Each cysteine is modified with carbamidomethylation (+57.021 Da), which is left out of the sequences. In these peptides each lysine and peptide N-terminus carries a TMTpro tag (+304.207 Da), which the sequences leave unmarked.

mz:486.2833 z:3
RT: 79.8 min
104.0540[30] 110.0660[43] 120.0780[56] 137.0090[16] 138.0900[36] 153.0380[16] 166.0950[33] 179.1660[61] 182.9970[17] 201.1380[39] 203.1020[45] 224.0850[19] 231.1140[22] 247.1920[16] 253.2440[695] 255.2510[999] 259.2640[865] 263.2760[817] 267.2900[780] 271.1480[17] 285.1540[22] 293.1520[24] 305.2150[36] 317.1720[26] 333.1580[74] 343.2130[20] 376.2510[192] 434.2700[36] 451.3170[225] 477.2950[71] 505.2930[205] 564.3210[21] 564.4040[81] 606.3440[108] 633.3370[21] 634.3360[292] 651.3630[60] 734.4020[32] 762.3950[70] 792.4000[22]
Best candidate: AEEQMLK
Conf.: secure, 99%
Close rivals: -
Modifications: only the fixed ones; Mass error: +1.9 ppm; Explained intensity: 21%; Cleavages seen: 6 of 6; Source protein: Eukaryotic translation initiation factor 3 subunit A (EIF3A, A0A061IEX0); Organism: Cricetulus griseus; Measured neutral mass: 1455.828 Da
Annotation: 451.3170 = y1, 564.4040 = y2, 376.2510 = b1, 505.2930 = b2, 634.3360 = b3, 762.3950 = b4, 477.2950 = a2, 606.3440 = a3, 734.4020 = a4, 104.0540 = imm M, 305.2150 = tag ion

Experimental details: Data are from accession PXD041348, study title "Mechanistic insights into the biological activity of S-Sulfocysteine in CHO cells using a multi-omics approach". Source organism: Cricetulus griseus. Sample details: run type: fraction series; strain: CHO-K1 GS; material: cells; extract: tryptic peptides, high pH reversed-phase fraction; fraction: fraction 2. The proteins had been digested by trypsin. Source instrument: timsTOF Pro.